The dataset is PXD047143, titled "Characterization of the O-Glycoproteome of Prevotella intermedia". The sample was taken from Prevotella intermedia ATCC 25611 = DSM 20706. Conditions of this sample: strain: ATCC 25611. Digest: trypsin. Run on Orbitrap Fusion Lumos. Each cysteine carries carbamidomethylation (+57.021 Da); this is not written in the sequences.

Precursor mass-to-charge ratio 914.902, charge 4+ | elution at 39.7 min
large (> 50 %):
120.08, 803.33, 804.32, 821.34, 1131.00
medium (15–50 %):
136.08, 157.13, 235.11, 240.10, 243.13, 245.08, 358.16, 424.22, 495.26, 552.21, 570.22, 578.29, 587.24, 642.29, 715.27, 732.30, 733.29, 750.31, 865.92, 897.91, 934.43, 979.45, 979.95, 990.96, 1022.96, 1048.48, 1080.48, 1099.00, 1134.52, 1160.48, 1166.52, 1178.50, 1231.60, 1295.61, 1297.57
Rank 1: QQDNTYAIEDFATDSYTNFHGTHTSGIM[+15.9949]AGGYK
Certainty: 99%
Molecular formula: C158H226N42O57S
Bonds covered: 16 of 32
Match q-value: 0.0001
Precursor neutral mass: 3655.579 Da
Residues the ladder does not order: Q1-T5, T17-H20, G21-I27, G30-K33
Fragment matches: 424.22 y4 | 495.26 y5 | 642.29 y6 | 1295.61 y13 | 897.91 y17(2+) | 979.45 y18(2+) | 1022.96 y19(2+) | 1080.48 y20(2+) | 1131.00 y21(2+) | 1166.52 y22(2+) | 1297.57 y24(2+) | 587.24 b5 | 750.31 b6 | 821.34 b7 | 934.43 b8 | 1178.50 b10 | 578.29 y6-64 | 865.92 y17-64(2+) | 990.96 y19-64(2+) | 1048.48 y20-64(2+) | 1099.00 y21-64(2+) | 1134.52 y22-64(2+) | 240.10 b2-17 | 570.22 b5-17 | 732.30 b6-18 | 803.33 b7-18 | 804.32 b7-17 | 1160.48 b10-18 | 235.11 internal YA | 243.13 internal IE | 245.08 internal ED | 358.16 internal IED | 120.08 F immonium | 136.08 Y immonium | 979.95 y18(2+) 13C